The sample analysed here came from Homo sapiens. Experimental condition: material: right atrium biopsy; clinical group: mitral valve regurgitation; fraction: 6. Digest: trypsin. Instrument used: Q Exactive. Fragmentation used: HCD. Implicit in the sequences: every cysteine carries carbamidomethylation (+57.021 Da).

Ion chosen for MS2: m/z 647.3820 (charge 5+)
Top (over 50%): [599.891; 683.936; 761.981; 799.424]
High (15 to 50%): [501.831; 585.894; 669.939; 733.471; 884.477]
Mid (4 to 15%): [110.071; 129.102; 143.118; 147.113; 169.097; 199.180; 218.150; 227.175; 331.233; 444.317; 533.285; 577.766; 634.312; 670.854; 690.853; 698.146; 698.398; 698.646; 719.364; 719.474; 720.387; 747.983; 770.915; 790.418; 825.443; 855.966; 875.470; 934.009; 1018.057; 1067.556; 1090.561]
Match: LRLVGRPPLPVPAVGIGTVHLHQHEDILAK
Assignment confidence: 99%
Modified residues: none; Molecular formula: C148H246N44O37; Theoretical neutral mass: 3231.8721 Da; Matched intensity: 83%; Bonds covered: 15 of 29; Protein: 2-oxoadipate dehydrogenase complex component E1 (DHTKD1, Q96HY7); Position in protein: 887-916; Protein's organism: Homo sapiens; Measured neutral mass: 3231.874 Da; Residues whose order the peaks leave open: L1-L9, P10-V11, P12-A13, H20-L21, H22-Q23, H24-D26
Fragment matches: 110.071 -> immonium H; 129.102 -> y(1)-H2O; 147.113 -> y(1); 169.097 -> int. PA; 199.180 -> int. IL-CO; 218.150 -> y(2); 227.175 -> int. IL; 331.233 -> y(3); 444.317 -> y(4); 501.831 -> b(9)^2+; 533.285 -> y(14)^3+; 599.891 -> b(11)^2+; 670.854 -> y(11)^2+; 683.936 -> b(13)^2+; 720.387 -> y(12)^2+; 733.471 -> b(14)^2+; 761.981 -> b(15)^2+; 770.915 -> y(13)^2+; 790.418 -> y(14)-H2O^2+; 799.424 -> y(14)^2+; 825.443 -> y(7); 855.966 -> y(15)^2+; 875.470 -> y(16)-H2O^2+; 884.477 -> y(16)^2+; 934.009 -> y(17)^2+; 1018.057 -> y(19)^2+; 1090.561 -> y(9)